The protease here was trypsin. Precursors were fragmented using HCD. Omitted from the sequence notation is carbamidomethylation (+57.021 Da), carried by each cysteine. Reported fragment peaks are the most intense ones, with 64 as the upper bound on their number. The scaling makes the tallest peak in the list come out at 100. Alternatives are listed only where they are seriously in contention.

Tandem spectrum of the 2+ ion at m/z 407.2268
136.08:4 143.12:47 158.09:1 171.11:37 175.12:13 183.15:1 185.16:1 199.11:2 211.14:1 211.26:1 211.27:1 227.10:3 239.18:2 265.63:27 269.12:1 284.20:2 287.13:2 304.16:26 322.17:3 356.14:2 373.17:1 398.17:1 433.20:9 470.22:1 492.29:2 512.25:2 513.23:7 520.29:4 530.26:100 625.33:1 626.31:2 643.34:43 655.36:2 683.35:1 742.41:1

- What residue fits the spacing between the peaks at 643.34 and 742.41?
  Observed difference: 99.07. Matching residue: valine (V). Residue mass: 99.07.

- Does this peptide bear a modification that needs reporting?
  No, nothing to report.

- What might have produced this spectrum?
  1. AVLPEER (0.98)

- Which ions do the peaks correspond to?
  143.12  a2
158.09  y1-NH3
171.11  b2
175.12  y1
183.15  internal LP-CO
199.11  internal PE-CO
211.14  internal LP
227.10  internal PE
265.63  y4++
284.20  b3
287.13  y2-NH3
304.16  y2
322.17  y5++
356.14  internal PEE
433.20  y3
512.25  y4-H2O
513.23  y4-NH3
530.26  y4
625.33  y5-H2O
626.31  y5-NH3
643.34  y5
742.41  y6

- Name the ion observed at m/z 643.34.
  The peak at m/z 643.34 belongs to y5, i.e. the last 5 residues (LPEER), charge 1+.

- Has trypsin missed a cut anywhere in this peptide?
  None were missed.